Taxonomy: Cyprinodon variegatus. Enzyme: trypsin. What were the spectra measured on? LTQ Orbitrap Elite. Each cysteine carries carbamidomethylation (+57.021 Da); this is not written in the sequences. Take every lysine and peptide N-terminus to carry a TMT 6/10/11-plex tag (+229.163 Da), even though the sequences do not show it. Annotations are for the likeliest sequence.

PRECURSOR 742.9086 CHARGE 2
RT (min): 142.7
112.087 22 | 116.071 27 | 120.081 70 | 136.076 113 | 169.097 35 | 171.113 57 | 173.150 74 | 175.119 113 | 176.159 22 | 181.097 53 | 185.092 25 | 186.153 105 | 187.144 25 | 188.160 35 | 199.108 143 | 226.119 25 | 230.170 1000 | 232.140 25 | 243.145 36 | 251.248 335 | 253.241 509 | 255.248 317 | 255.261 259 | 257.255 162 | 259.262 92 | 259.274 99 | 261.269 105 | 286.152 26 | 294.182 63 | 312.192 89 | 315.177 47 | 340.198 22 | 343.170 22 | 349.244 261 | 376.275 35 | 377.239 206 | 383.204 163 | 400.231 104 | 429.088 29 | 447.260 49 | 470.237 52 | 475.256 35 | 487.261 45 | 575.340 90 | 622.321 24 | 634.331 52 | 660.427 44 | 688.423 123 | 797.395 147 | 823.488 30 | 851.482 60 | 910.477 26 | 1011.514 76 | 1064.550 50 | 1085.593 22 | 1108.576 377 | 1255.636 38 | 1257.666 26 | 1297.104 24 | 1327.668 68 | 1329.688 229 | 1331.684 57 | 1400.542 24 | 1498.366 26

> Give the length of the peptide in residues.
Residues: 11.

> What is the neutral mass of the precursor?
It comes to 1483.803 Da, via (m/z − 1.00728) × 2.

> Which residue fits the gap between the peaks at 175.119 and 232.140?
The spacing comes out at 57.021. That corresponds to glycine (G), residue mass 57.021.

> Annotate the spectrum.
| m/z | ion |
|---|---|
| 175.119 | y1 |
| 232.140 | y2 |
| 400.231 | y4 |
| 487.261 | y5 |
| 634.331 | y6 |
| 797.395 | y7 |
| 910.477 | y8 |
| 1108.576 | y10 |
| 377.239 | b1 |
| 575.340 | b3 |
| 688.423 | b4 |
| 851.482 | b5 |
| 1085.593 | b7 |
| 286.152 | y3-NH3 |
| 383.204 | y4-NH3 |
| 470.237 | y5-NH3 |
| 349.244 | a1 |
| 660.427 | a4 |
| 823.488 | a5 |
| 226.119 | internal-PAG |
| 294.182 | internal-PTI-H2O |
| 312.192 | internal-PTI |
| 475.256 | internal-PTIY |
| 622.321 | internal-PTIYF |
| 112.087 | imm. R-NH3 |
| 120.081 | imm. F |
| 136.076 | imm. Y |
| 230.170 | cleaved tag |

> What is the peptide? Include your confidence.
FPTIYFSPAGR
Confidence: very strong, 99%

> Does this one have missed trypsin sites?
None were missed.

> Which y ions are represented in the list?
y1, y2, y4, y5, y6, y7, y8 and y10.

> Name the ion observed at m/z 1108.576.
The ion at m/z 1108.576 is y10, corresponding to the last 10 residues (PTIYFSPAGR), charge 1+.

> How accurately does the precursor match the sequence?
The error is 0.0 ppm, given a calculated m/z of 742.9086.